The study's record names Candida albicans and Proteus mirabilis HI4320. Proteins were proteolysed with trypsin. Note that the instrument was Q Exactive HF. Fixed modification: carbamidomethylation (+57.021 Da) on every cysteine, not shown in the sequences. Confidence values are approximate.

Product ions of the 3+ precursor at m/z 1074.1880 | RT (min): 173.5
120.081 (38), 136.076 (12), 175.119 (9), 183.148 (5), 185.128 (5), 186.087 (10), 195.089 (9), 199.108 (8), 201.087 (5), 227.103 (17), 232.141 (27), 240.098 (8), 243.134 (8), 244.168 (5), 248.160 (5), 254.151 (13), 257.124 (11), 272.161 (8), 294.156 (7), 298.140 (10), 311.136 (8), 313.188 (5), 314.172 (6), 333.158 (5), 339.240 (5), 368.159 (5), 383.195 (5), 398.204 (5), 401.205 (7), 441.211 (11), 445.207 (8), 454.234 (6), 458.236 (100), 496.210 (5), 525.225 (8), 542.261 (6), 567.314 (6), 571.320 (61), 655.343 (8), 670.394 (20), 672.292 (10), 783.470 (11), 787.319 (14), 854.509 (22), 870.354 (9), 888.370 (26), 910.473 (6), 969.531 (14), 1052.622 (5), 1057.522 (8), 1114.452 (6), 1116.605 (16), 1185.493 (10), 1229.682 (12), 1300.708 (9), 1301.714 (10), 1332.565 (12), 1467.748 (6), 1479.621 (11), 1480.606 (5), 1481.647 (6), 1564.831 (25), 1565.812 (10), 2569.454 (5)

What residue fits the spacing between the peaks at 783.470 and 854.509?
They sit 71.039 apart, and that matches alanine (A) (residue mass 71.037).

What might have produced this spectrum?
HGVCAFDTPEAFFGQQQALFDALVLPEGR (confidence 99%)

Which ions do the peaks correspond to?
120.081 [imm. F]; 175.119 [y1]; 185.128 [int(AL)]; 186.087 [int(GQ)]; 195.089 [b2]; 199.108 [int(TP)]; 201.087 [int(EA)]; 227.103 [int(PE)]; 232.141 [y2]; 257.124 [int(QQ)]; 294.156 [b3]; 298.140 [int(PEA)]; 313.188 [int(QAL)]; 333.158 [int(FGQ)]; 441.211 [y4-NH3]; 445.207 [int(PEAF)]; 458.236 [y4]; 525.225 [b5]; 571.320 [y5]; 670.394 [y6]; 672.292 [b6]; 783.470 [y7]; 787.319 [b7]; 854.509 [y8]; 870.354 [b8-H2O]; 888.370 [b8]; 969.531 [y9]; 1114.452 [b10]; 1116.605 [y10]; 1185.493 [b11]; 1229.682 [y11]; 1300.708 [y12]; 1301.714 [y12 13C]; 1332.565 [b12]; 1479.621 [b13]

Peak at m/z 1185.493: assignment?
Peak at m/z 1185.493, assigned b11: the first 11 residues (HGVCAFDTPEA), charge 1+.